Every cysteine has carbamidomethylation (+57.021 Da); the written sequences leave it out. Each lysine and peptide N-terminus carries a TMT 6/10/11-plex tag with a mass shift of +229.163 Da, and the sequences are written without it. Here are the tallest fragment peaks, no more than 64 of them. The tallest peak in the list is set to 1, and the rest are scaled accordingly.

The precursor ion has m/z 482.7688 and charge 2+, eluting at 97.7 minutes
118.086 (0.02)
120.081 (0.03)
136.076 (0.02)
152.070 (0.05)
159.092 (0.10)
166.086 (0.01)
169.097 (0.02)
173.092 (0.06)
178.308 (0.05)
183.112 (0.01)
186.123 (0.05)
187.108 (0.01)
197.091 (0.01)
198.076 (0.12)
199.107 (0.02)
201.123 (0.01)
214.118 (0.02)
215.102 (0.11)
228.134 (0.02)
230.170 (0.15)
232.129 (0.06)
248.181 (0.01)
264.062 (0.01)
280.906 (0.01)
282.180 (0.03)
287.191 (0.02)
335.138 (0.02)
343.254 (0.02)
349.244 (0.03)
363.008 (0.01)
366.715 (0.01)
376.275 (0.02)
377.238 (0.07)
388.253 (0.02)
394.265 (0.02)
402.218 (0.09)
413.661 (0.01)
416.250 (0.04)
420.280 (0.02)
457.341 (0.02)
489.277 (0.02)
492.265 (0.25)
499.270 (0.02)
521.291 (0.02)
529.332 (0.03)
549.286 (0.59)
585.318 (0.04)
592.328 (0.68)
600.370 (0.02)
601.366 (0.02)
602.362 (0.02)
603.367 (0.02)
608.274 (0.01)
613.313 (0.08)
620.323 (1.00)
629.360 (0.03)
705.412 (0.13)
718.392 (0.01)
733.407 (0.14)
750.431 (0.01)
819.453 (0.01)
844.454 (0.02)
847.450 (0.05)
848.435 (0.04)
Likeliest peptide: FDGALNV
Assignment confidence: 98%
Next best: none
Formula: C41[13C]4H70N9[15N]O13
Theoretical neutral mass: 963.5228 Da
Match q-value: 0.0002
Termini: one end was not made by the enzyme
Annotation:
y1: 118.086
F immonium: 120.081
y2-H2O: 214.118
y2-NH3: 215.102
int(LN): 228.134
intact tag: 230.170
y2: 232.129
a1: 349.244
b1: 377.238
y4: 416.250
b2: 492.265
a3: 521.291
b3: 549.286
a4: 592.328
b4: 620.323
a5: 705.412
b5: 733.407
a6: 819.453
b6: 847.450

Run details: Derived from Mus musculus. Recorded for this sample: material: jejunal tissue. The protease used was trypsin. MS instrument: Orbitrap Fusion Lumos | fragmentation: HCD.